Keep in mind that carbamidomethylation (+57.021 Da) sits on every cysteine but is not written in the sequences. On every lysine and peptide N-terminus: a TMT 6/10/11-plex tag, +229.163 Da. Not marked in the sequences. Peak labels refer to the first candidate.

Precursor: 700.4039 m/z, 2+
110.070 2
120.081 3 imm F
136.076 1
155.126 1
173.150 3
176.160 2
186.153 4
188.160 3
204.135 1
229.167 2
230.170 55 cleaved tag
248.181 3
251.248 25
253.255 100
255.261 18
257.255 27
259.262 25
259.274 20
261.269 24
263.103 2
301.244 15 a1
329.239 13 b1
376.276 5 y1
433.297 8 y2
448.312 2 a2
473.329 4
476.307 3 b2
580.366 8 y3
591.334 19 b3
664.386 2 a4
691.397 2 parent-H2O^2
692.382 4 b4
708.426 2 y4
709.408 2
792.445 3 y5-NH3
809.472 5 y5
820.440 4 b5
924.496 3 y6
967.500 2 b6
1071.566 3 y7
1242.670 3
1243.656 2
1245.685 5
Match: VFDTQFGK [very strong, 99%]
Molecular formula: C60[13C]8H104N12[15N]2O17 | Calculated mass: 1398.7913 Da | Precursor error: +1.4 ppm | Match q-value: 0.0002 | From protein: Beta-ureidopropionase (MGAL_10B078571, A0A8B6BRQ2) | Measured neutral mass: 1398.793 Da | Order not fixed by the main ion series: none

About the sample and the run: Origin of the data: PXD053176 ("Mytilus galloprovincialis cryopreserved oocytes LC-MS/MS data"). The sample comes from Mytilus galloprovincialis. Conditions of this sample: material: oocytes; multiplexed conditions: seawater control, DMSO 1.5 M, ethylene glycol 1.5 M, each cryoprotectant with flash freezing or monitored slow freezing; fraction: 6. Digestion was done with trypsin. What were the spectra measured on? LTQ Orbitrap Elite.